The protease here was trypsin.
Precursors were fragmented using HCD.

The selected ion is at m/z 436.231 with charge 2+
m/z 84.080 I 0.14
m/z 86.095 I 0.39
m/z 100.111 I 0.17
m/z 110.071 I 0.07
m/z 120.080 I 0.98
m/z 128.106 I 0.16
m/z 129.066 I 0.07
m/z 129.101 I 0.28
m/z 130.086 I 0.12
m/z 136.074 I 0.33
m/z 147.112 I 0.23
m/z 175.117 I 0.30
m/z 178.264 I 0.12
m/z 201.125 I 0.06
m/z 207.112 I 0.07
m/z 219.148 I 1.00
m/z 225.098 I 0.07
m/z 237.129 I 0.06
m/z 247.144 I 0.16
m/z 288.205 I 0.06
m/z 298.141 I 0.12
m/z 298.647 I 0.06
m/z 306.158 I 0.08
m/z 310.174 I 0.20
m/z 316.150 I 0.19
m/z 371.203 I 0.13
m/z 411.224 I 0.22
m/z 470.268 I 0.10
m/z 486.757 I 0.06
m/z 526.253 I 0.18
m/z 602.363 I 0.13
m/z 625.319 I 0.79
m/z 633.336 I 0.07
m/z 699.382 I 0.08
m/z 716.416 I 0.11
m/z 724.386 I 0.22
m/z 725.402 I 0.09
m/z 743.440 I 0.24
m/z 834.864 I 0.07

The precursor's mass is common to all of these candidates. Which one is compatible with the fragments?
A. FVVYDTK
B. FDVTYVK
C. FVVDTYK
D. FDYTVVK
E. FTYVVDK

Choose C, FVVDTYK.

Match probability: 99%
Identified fragments: 84.080: imm(K-NH3); 120.080: imm(F); 129.101: y1-H2O; 130.086: y1-NH3; 136.074: imm(Y); 147.112: y1; 219.148: a2; 247.144: b2; 298.141: int. VDT-H2O; 310.174: y2; 316.150: int. VDT; 411.224: y3; 526.253: y4; 625.319: y5; 724.386: y6